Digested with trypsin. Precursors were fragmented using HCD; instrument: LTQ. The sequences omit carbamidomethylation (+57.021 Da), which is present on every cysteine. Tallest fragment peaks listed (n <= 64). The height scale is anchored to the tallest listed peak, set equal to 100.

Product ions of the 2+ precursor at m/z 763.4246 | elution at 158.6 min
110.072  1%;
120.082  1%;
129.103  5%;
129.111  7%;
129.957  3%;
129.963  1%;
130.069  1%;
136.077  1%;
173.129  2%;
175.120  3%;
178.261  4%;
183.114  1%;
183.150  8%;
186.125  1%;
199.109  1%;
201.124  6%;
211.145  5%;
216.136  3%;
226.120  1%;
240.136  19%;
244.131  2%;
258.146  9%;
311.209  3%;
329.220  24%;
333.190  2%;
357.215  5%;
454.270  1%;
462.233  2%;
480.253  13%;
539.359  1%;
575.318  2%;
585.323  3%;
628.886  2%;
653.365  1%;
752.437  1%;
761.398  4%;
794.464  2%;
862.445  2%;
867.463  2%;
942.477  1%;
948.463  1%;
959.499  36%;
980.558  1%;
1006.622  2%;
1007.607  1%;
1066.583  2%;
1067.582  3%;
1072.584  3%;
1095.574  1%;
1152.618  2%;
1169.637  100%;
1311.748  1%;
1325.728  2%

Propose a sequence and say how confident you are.
LSGVPLPTWIESAR (confidence 0.99)

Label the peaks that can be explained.
m/z 1169.637: y10+
m/z 959.499: y8+
m/z 329.220: a4+
m/z 240.136: b3-H2O+
m/z 480.253: y8++
m/z 258.146: b3+
m/z 183.150: int PL-CO
m/z 201.124: b2+
m/z 211.145: int PL
m/z 357.215: b4+
m/z 761.398: y6+
m/z 175.120: y1+
m/z 1072.584: y9+
m/z 585.323: y10++
m/z 862.445: y7+
m/z 575.318: y5+
m/z 173.129: a2+
m/z 1325.728: y12+
m/z 244.131: int SGV
m/z 333.190: y3+
m/z 462.233: y4+
m/z 1152.618: y10-NH3+
m/z 199.109: int PT
m/z 183.114: b2-H2O+
m/z 454.270: b5+
m/z 226.120: int SGV-H2O
m/z 942.477: y8-NH3+

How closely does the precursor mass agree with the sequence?
The calculated value is m/z 763.4223, and the resulting error is +3.0 ppm.